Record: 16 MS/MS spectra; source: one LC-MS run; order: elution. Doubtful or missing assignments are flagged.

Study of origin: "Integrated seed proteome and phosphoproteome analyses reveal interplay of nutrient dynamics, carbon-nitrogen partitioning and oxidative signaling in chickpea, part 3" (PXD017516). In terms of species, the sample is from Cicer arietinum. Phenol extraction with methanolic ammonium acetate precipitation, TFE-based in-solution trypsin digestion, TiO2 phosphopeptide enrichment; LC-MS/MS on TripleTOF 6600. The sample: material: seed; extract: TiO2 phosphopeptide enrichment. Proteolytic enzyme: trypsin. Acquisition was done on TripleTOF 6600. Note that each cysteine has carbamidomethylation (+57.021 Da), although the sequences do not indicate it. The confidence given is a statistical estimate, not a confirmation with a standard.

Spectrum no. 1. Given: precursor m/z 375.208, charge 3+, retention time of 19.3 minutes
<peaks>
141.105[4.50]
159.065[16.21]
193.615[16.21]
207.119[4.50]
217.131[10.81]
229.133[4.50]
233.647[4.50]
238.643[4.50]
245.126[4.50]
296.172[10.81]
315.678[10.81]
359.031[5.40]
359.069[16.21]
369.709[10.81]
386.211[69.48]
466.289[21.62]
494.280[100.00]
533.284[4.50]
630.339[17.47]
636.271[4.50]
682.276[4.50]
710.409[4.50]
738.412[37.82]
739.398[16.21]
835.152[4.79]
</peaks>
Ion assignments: y4++ 193.62, b4-H2O++ 238.64, b5++ 296.17, b6++ 369.71, y4 386.21, a4 466.29, b4 494.28, y5 533.28, y6 630.34, a6 710.41, b6 738.41
Proposed peptide: RHSLPFPGGR (prob. 0.90)
Calculated monoisotopic mass: 1122.6047 Da
Bonds covered: 3 of 9
Species: Cicer arietinum

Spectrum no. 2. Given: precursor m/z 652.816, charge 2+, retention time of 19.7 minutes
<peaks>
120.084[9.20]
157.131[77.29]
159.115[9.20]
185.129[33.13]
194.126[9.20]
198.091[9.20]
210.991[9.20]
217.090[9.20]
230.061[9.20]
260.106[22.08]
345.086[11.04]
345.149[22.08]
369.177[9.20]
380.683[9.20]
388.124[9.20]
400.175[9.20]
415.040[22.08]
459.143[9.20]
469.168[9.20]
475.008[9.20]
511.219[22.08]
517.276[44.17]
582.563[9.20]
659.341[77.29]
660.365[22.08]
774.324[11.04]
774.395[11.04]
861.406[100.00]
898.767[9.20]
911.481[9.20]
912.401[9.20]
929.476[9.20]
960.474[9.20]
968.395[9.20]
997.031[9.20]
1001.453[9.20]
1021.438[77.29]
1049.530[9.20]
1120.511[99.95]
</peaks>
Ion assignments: a2 157.13, b2 185.13, int. VC 260.11, y10++ 511.22, y5 517.28, y7 659.34, y9 861.41, y10 1021.44, y11 1120.51
Proposed peptide: AIVCSDAAAEAAR (prob. 0.90)
Calculated monoisotopic mass: 1303.6190 Da
Bonds covered: 5 of 12
Species: Cicer arietinum

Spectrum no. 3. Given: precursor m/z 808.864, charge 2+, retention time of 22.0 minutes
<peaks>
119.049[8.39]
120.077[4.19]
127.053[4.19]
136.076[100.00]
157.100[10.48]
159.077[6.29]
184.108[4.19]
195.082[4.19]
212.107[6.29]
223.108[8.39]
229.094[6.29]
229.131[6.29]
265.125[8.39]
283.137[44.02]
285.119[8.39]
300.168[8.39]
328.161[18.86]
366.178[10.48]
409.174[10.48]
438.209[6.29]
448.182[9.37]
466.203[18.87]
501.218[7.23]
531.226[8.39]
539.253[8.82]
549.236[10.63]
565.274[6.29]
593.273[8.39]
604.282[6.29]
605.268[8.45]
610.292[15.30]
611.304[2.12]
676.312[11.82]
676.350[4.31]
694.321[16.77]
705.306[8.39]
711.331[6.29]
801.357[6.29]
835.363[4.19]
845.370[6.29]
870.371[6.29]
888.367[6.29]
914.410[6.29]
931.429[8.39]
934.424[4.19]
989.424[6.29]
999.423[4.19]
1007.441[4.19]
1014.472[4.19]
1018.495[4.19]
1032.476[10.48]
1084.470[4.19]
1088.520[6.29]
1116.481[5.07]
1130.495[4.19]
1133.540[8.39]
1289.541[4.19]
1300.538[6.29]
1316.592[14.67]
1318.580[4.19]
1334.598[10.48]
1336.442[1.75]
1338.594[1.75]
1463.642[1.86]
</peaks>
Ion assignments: immonium Y 136.08, b2 157.10, int. TG 159.08, int. GGN 229.09, a4 300.17, b4 328.16, y4-H2O 409.17, b6 539.25, b7-NH3 593.27, b7 610.29, b8-NH3 694.32, b8 711.33, y9-H2O 888.37, b10-NH3 914.41, b10 931.43, y10-H2O 989.42, y10 1007.44, b11-H2O 1014.47, b11 1032.48, b12-NH3 1116.48, b12 1133.54, y13 1289.54, b15-H2O 1316.59, b15 1334.60
Proposed peptide: VGGNPNATGYTTGGSYT (prob. 0.99)
Calculated monoisotopic mass: 1615.7114 Da
Bonds covered: 9 of 16
Species: Cicer arietinum

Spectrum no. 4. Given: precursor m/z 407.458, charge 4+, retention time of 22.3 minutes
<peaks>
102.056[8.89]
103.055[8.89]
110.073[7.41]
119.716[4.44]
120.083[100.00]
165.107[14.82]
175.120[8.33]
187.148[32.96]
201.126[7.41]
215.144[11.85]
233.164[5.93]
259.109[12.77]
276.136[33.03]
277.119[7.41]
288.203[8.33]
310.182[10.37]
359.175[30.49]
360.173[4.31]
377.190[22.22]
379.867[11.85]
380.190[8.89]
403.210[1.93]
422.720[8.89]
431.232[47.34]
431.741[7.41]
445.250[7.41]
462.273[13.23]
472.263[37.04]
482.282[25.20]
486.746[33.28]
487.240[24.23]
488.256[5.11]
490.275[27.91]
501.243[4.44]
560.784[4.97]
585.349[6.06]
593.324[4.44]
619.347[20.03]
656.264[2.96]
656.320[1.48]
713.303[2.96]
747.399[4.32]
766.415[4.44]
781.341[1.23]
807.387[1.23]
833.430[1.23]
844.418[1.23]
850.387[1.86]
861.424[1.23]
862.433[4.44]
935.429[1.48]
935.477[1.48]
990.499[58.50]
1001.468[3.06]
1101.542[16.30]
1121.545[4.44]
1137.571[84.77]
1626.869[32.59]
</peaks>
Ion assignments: immonium E 102.06, immonium H 110.07, immonium F 120.08, y1 175.12, b2-NH3 259.11, b2 276.14, int. FE 277.12, y2 288.20, y5++ 310.18, b3-H2O 359.18, b3 377.19, precursor-NH3++++ 403.21, y7-NH3++ 422.72, y7++ 431.23, a4 462.27, b4-H2O 472.26, y4 482.28, y8-H2O++ 486.75, y8-NH3++ 487.24, b4 490.28, y5 619.35, y6 747.40, y7-NH3 844.42, y8 990.50, y9 1137.57
Proposed peptide: FQTIFENQHGHIR (prob. 0.99)
Calculated monoisotopic mass: 1625.8063 Da
Bonds covered: 10 of 12
Species: Cicer arietinum

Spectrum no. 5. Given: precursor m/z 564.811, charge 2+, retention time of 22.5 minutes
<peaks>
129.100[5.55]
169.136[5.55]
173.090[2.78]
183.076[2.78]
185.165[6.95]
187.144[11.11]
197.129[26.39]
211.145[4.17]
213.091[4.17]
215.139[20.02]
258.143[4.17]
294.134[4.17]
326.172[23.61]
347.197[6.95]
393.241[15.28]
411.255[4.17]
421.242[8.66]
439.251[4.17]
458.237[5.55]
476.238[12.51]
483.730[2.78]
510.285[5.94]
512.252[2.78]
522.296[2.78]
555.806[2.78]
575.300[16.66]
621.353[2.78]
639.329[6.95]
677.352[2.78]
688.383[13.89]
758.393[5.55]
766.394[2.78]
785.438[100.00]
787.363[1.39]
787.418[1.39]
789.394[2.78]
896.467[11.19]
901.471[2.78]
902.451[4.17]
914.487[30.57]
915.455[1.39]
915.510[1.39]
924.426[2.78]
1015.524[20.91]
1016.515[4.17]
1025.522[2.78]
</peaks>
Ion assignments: a2 187.14, b2-H2O 197.13, int. PL 211.15, b2 215.14, y2-H2O 258.14, b3-H2O 326.17, y3 347.20, y4 476.24, precursor-H2O++ 555.81, y5 575.30, y6 688.38, y7 785.44, y8-H2O 896.47, y8 914.49, y9 1015.52
Proposed peptide: LTEPLVEAEK (prob. 0.99)
Calculated monoisotopic mass: 1127.6074 Da
Bonds covered: 7 of 9

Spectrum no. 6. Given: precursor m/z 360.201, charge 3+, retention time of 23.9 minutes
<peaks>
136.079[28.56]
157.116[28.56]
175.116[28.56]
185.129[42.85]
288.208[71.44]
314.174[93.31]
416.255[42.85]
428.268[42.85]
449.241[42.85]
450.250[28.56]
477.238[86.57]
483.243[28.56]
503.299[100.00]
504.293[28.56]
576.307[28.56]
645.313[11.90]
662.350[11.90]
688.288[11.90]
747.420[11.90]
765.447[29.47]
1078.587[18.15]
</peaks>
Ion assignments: immonium Y 136.08, y1 175.12, b2 185.13, y2 288.21, b3 314.17, y3 416.26, a4 449.24, b4 477.24, y4 503.30, b5 576.31, b6-H2O 645.31, y6-H2O 747.42
Proposed peptide: IAEYVSQLR (prob. 0.99)
Calculated monoisotopic mass: 1077.5819 Da
Bonds covered: 7 of 8
Species: Cicer arietinum

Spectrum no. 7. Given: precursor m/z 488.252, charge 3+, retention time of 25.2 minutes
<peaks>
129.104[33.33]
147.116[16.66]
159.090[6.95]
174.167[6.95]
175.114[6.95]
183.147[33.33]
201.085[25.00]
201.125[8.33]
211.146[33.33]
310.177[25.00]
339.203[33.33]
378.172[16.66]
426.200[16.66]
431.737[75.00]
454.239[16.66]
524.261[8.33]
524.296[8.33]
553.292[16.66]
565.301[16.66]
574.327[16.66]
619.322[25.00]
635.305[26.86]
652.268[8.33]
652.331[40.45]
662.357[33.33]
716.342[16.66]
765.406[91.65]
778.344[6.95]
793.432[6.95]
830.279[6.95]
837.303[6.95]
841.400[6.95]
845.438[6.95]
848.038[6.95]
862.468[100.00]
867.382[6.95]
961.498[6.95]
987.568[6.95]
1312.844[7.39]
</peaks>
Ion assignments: b2 201.09, y8++ 431.74, y11++ 574.33, y6 662.36, y8-NH3 845.44, y8 862.47
Proposed peptide: AEDITAISTESAVR (prob. 0.45)

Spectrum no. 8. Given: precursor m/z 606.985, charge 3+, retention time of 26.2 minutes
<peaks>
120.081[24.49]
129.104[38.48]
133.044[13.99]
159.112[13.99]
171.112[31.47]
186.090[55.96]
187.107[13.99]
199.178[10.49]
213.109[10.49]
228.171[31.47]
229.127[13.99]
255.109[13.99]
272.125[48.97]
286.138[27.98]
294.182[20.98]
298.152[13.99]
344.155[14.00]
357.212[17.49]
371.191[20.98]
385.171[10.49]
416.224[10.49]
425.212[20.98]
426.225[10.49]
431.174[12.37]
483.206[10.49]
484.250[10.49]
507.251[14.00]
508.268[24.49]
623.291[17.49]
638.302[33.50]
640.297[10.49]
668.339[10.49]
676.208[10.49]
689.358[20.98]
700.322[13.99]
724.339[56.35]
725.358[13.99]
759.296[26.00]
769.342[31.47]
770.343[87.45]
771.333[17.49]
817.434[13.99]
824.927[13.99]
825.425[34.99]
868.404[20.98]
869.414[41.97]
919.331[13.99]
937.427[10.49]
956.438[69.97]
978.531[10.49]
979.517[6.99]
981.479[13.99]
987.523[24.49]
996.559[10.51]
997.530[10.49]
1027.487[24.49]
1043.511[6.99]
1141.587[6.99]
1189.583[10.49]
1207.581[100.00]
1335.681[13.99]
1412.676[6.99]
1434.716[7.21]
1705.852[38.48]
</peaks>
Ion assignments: immonium F 120.08, b2 171.11, b3 286.14, y2 294.18, int. GDVV 371.19, int. PEAS 385.17, int. TDVD 431.17, y4 508.27, y5 623.29, y12++ 668.34, y6 724.34, y15++ 824.93, b10-H2O 978.53, b10-NH3 979.52, y9 981.48, y11-H2O 1189.58, y11 1207.58, y12 1335.68, y13 1434.72, y16 1705.85
Proposed peptide: IGDVVKPEASVTDVDFK (prob. 0.99)
Calculated monoisotopic mass: 1817.9411 Da
Bonds covered: 11 of 16
Species: Cicer arietinum

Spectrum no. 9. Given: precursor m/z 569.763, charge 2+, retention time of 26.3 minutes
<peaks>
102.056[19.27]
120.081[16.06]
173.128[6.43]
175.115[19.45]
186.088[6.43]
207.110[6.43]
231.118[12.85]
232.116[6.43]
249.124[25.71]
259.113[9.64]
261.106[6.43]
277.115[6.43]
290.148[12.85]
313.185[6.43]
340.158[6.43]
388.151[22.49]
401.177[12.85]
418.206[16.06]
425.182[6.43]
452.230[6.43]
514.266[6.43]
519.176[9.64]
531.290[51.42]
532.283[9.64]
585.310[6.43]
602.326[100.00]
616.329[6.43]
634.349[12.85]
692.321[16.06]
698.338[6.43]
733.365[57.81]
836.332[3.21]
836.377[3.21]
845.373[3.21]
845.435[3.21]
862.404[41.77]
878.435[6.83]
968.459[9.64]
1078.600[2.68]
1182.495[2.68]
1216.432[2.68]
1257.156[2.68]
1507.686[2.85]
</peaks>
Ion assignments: a1 102.06, immonium F 120.08, a2 249.12, b2-H2O 259.11, b2 277.12, y2 290.15, int. ALQ 313.19, b3-H2O 388.15, y3-NH3 401.18, y3 418.21, y4-NH3 514.27, y4 531.29, y5-NH3 585.31, y5 602.33, y6 733.37, y7-NH3 845.37, y7 862.40
Proposed peptide: EFEMALQDR (prob. 0.99)
Calculated monoisotopic mass: 1137.5125 Da
Bonds covered: 6 of 8

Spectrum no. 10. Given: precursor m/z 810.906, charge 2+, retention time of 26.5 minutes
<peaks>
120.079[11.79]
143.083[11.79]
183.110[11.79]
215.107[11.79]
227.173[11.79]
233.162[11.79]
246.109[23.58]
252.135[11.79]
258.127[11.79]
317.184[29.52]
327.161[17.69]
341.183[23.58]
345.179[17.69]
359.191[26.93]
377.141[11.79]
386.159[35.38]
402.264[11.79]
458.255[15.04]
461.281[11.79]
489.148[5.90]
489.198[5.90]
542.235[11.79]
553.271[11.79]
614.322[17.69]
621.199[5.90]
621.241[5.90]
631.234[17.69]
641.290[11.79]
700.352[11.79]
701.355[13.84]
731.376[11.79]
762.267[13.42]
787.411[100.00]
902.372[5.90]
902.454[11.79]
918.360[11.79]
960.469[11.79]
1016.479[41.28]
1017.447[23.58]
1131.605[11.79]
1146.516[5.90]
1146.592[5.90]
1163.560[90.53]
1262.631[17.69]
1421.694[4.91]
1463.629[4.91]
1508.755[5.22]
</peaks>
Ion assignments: immonium F 120.08, b2-H2O 183.11, int. SSA 246.11, b4-H2O 341.18, b4 359.19, y4 402.26, b5 458.26, int. PCQGV 542.24, b8-H2O 701.36, y7 787.41, y8 902.45, y10 1016.48, y11-NH3 1146.52, y11 1163.56, y12 1262.63
Proposed peptide: ISSAVFGGDPCQGVVK (prob. 0.90)
Calculated monoisotopic mass: 1619.7977 Da
Bonds covered: 6 of 15
Species: Cicer arietinum

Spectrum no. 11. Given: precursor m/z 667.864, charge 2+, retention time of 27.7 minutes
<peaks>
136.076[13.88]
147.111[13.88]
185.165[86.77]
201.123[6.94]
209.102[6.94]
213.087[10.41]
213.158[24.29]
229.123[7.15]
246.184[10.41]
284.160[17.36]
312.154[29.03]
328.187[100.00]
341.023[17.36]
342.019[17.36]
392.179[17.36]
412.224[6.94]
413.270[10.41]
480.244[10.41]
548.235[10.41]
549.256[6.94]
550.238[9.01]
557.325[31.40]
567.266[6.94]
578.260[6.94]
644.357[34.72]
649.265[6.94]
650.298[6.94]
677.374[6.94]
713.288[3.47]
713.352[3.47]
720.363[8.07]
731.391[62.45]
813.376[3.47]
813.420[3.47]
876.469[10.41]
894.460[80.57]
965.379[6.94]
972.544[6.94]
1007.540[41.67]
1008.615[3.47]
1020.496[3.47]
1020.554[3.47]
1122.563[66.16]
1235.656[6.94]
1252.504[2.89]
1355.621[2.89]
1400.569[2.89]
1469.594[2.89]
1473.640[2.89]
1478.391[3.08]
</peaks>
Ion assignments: immonium Y 136.08, y1 147.11, a2 185.17, int. PD 213.09, b2 213.16, y2 246.18, int. PDV 312.15, b3 328.19, int. DLY 392.18, y5 557.33, y6 644.36, y7 731.39, y8 894.46, y9 1007.54, y10 1122.56, y11 1235.66
Proposed peptide: VIDLYSSPDVVK (prob. 0.99)
Calculated monoisotopic mass: 1333.7129 Da
Bonds covered: 9 of 11

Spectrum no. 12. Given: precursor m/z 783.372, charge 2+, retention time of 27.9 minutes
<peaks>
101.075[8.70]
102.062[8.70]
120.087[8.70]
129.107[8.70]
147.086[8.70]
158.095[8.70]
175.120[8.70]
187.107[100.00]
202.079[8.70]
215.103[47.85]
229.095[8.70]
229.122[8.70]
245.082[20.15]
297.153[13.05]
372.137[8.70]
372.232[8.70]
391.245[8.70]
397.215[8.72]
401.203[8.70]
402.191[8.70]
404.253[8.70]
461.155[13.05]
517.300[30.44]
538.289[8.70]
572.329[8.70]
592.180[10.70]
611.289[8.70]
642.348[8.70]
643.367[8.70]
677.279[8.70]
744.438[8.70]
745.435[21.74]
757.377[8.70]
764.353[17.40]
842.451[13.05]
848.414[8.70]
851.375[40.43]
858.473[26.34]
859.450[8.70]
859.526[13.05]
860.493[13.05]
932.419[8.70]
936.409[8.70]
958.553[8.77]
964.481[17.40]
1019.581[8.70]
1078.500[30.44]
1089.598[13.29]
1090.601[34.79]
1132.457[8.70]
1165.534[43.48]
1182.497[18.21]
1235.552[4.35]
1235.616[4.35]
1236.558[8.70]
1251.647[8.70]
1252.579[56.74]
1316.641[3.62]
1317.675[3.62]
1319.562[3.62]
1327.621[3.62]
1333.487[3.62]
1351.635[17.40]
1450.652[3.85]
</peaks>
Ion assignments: a2 187.11, b2 215.10, y3 391.25, b4 401.20, y6 764.35, y7 851.38, y8 964.48, y9 1078.50, y10 1165.53, y11-NH3 1235.55, y11 1252.58, y12 1351.64
Proposed peptide: DVVSSNLSDEEMLK (prob. 0.99)
Calculated monoisotopic mass: 1564.7291 Da
Bonds covered: 8 of 13
Species: Cicer arietinum

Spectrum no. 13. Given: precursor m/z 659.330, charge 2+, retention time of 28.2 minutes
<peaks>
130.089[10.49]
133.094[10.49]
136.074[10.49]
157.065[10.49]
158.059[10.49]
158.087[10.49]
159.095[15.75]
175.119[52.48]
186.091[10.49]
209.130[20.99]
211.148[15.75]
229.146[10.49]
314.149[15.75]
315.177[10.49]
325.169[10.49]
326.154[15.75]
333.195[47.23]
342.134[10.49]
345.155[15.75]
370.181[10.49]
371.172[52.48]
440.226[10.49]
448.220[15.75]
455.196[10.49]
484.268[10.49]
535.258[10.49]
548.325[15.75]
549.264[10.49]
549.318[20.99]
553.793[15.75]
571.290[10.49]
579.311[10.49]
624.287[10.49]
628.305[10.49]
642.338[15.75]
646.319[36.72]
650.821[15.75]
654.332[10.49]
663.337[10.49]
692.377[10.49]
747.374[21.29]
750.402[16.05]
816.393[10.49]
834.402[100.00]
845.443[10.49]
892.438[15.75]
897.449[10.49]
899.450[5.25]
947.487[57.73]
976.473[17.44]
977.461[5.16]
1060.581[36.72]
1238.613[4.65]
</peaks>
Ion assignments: y1-NH3 130.09, y2 333.20, b3 371.17, y3 448.22, b4 484.27, y4 549.26, b5 571.29, y10++ 579.31, y5-H2O 628.31, y5 646.32, precursor-NH3++ 650.82, b6-H2O 654.33, y6 747.37, y7-H2O 816.39, y7 834.40, y8 947.49, y9 1060.58
Proposed peptide: CPILSTPTDWK (prob. 0.99)
Calculated monoisotopic mass: 1316.6435 Da
Bonds covered: 9 of 10
Species: Cicer arietinum

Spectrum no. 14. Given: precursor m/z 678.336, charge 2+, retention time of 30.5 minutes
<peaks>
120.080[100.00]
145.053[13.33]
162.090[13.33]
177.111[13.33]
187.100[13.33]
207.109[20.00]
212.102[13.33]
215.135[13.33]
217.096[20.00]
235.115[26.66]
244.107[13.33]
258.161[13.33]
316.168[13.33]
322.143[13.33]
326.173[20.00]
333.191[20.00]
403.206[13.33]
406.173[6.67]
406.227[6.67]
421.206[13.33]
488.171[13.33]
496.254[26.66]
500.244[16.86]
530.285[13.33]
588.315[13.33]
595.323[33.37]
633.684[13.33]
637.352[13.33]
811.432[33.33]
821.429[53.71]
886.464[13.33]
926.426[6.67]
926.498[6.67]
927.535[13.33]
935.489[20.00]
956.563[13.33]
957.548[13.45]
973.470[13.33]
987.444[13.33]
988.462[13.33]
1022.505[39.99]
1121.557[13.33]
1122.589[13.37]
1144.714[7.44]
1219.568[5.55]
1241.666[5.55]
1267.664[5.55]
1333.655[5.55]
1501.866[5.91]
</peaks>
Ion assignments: immonium F 120.08, a2 207.11, int. NP 212.10, b2-H2O 217.10, b3-H2O 316.17, y2 333.19, b4 421.21, y3 496.25, y4 595.32, y6 821.43, y8 1022.51, y9 1121.56
Proposed peptide: FSVSNPEVYWK (prob. 0.99)
Calculated monoisotopic mass: 1354.6558 Da
Bonds covered: 7 of 10
Species: Cicer arietinum

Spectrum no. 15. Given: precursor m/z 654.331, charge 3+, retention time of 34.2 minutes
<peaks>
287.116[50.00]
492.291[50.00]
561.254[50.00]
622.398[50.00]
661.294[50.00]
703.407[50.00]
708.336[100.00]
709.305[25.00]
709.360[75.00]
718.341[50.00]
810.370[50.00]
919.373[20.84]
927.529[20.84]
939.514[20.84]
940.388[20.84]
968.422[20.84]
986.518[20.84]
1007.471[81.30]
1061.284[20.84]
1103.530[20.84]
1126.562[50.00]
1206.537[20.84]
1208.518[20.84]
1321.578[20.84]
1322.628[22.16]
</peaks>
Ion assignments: y4 561.25, b7-H2O 622.40, y11++ 661.29, y5 708.34, y8 1007.47, y10-H2O 1206.54, y11 1321.58
Proposed peptide: GVLGLSIPGCPTTFEEQR (prob. 0.60)

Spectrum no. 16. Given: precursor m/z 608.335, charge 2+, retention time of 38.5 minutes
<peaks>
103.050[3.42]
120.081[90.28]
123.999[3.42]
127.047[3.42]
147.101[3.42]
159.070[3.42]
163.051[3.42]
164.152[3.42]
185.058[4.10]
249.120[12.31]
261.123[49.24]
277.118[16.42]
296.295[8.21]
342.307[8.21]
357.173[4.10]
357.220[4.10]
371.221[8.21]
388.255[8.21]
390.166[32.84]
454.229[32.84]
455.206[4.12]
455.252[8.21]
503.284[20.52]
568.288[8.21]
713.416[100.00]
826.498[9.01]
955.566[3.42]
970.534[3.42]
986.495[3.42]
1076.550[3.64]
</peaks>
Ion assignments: immonium F 120.08, b2 261.12, int. FE 277.12, y3 388.26, b3 390.17, int. PLDQ 454.23, y4 503.28, y6 713.42, y7 826.50
Proposed peptide: [Acetyl]-AFEIPLDQIK (prob. 0.99)
Calculated monoisotopic mass: 1214.6547 Da
Bonds covered: 5 of 9
Species: Cicer arietinum